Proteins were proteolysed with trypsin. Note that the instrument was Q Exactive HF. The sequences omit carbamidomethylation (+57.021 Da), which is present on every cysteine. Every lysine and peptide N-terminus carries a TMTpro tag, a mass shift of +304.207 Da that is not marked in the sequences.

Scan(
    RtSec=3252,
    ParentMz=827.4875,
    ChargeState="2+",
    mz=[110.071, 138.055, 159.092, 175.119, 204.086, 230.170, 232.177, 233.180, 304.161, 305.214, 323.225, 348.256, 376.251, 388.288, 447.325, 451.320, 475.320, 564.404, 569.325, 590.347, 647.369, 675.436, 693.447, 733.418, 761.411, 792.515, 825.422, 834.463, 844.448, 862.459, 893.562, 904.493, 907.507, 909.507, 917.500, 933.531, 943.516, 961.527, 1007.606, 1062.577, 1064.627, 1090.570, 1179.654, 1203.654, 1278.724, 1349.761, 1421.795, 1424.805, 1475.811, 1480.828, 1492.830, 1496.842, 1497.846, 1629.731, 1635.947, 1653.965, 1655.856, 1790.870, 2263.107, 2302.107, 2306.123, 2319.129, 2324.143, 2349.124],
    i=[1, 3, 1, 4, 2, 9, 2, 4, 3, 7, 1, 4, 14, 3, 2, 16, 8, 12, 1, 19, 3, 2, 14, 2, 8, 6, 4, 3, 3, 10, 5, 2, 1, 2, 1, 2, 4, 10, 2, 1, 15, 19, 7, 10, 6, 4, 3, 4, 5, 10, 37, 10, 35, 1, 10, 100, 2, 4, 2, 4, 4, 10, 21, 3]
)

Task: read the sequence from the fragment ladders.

Precursor (2+) at m/z 827.4875: neutral mass 1652.960 Da.

Start at 19.018 (water plus a proton) and follow the y series from the C-terminus:
y1 451.320: +432.302 = K(+304.21)
y2 564.404: +113.084 = L/I
y3 693.447: +129.043 = E
y4 792.515: +99.068 = V
y5 893.562: +101.047 = T
y6 1007.606: +114.044 = N
y7 1064.627: +57.021 = G
y8 1179.654: +115.027 = D
y9 1278.724: +99.070 = V
Step from the last y ion to MH+: 375.24 = A with the terminal +304.21

b ladder, starting at 1.007 for a proton, read from the N-terminus:
b1 376.251: +375.244 = A with the terminal +304.21
b2 475.320: +99.069 = V
b3 590.347: +115.027 = D
b4 647.369: +57.022 = G
b5 761.411: +114.042 = N
b6 862.459: +101.048 = T
b7 961.527: +99.068 = V
b8 1090.570: +129.043 = E
b9 1203.654: +113.084 = L/I
Step from the last b ion to MH+ less water: 432.30 = K(+304.21)

Match: AVDGNTVELK, calculated mass 1652.959 Da. The mass differences alone cannot distinguish L from I.

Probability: 0.99
Peaks accounted for: 305.214 (cleaved tag), 348.256 (a1), 376.251 (b1), 447.325 (a2), 451.320 (y1), 475.320 (b2), 564.404 (y2), 590.347 (b3), 647.369 (b4), 675.436 (y3-H2O), 693.447 (y3), 733.418 (a5), 761.411 (b5), 792.515 (y4), 834.463 (a6), 844.448 (b6-H2O), 862.459 (b6), 893.562 (y5), 933.531 (a7), 943.516 (b7-H2O), 961.527 (b7), 1007.606 (y6), 1062.577 (a8), 1064.627 (y7), 1090.570 (b8), 1179.654 (y8), 1203.654 (b9), 1278.724 (y9), 1653.965 (parent)